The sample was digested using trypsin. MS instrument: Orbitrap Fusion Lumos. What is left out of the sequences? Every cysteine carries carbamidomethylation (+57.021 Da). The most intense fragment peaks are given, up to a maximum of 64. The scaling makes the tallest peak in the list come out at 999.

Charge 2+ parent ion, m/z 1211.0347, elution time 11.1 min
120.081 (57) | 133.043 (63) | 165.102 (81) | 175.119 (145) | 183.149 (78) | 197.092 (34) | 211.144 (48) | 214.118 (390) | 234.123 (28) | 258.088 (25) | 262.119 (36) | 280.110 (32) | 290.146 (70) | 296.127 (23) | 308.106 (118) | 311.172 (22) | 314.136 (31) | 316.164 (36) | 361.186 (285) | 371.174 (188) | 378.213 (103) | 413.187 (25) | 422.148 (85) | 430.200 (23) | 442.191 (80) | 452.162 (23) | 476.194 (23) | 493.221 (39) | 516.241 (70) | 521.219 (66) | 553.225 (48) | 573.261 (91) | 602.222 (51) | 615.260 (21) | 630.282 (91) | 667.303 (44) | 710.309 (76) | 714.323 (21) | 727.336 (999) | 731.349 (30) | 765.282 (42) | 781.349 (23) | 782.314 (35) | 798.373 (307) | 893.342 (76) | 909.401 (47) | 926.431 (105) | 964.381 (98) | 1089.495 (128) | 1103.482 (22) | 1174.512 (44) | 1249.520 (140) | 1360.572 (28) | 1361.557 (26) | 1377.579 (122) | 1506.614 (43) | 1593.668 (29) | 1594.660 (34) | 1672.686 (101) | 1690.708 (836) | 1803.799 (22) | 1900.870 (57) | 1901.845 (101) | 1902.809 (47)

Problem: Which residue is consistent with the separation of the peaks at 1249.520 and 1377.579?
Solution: It works out to 128.059, which fits glutamine (Q) (residue mass 128.059).

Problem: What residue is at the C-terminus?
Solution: Residue: arginine (R).

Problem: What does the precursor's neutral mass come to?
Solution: Multiplying (m/z − 1.00728) by 2 gives a neutral mass of 2420.055 Da.

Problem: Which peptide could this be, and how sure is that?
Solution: VNFCPLPSEQCYQAPGGPEDR - 99%

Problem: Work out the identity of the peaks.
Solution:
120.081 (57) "imm F" | 133.043 (63) "imm C(cam)" | 165.102 (81) "n/a" | 175.119 (145) "y1" | 183.149 (78) "PL-CO internal" | 197.092 (34) "b2-NH3" | 211.144 (48) "PL internal" | 214.118 (390) "b2" | 234.123 (28) "NF-CO internal" | 258.088 (25) "CP internal" | 262.119 (36) "NF internal" | 280.110 (32) "FC-CO internal" | 290.146 (70) "y2" | 296.127 (23) "n/a" | 308.106 (118) "FC internal" | 311.172 (22) "n/a" | 314.136 (31) "PSE internal" | 316.164 (36) "n/a" | 361.186 (285) "b3" | 371.174 (188) "CPL internal" | 378.213 (103) "n/a" | 413.187 (25) "n/a" | 422.148 (85) "NFC internal" | 430.200 (23) "n/a" | 442.191 (80) "PSEQ internal" | 452.162 (23) "QCY internal" | 476.194 (23) "n/a" | 493.221 (39) "a4" | 516.241 (70) "y4" | 521.219 (66) "b4" | 553.225 (48) "PGGPED internal" | 573.261 (91) "y5" | 602.222 (51) "PSEQC internal" | 615.260 (21) "n/a" | 630.282 (91) "y6" | 667.303 (44) "n/a" | 710.309 (76) "y7-NH3" | 714.323 (21) "b6-NH3" | 727.336 (999) "y7" | 731.349 (30) "b6" | 765.282 (42) "PSEQCY internal" | 781.349 (23) "y8-NH3" | 782.314 (35) "n/a" | 798.373 (307) "y8" | 893.342 (76) "n/a" | 909.401 (47) "y9-NH3" | 926.431 (105) "y9" | 964.381 (98) "n/a" | 1089.495 (128) "y10" | 1103.482 (22) "n/a" | 1174.512 (44) "n/a" | 1249.520 (140) "y11" | 1360.572 (28) "n/a" | 1361.557 (26) "n/a" | 1377.579 (122) "y12" | 1506.614 (43) "y13" | 1593.668 (29) "y14" | 1594.660 (34) "y14 13C" | 1672.686 (101) "y15-H2O" | 1690.708 (836) "y15" | 1803.799 (22) "y16" | 1900.870 (57) "n/a" | 1901.845 (101) "n/a" | 1902.809 (47) "n/a"

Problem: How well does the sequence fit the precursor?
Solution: Calculation gives m/z 1211.0335, hence an error of +1.0 ppm.